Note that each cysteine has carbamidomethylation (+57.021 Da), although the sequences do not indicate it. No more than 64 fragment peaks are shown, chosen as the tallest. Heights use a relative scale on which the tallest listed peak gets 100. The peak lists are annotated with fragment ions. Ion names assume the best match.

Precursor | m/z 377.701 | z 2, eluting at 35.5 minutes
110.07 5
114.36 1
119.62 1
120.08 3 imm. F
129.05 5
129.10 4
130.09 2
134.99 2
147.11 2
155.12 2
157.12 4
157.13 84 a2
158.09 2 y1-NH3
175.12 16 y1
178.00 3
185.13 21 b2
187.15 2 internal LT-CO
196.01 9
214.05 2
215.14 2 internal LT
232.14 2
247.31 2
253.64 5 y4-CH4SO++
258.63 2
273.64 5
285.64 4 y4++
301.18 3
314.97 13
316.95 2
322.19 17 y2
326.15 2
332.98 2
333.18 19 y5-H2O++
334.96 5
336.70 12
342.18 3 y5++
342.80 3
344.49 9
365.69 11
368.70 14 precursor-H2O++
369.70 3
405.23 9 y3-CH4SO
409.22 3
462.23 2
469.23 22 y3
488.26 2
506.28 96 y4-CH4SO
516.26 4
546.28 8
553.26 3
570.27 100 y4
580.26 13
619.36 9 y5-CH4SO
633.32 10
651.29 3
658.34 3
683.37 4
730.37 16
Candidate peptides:
* ALTM[+15.9949]FR	0.99
Modified residues: oxidation on M4
Elemental formula: C33H55N9O9S
Organism: Homo sapiens

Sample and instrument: Organism of origin: Homo sapiens. The digesting enzyme was trypsin. Frag. method: HCD.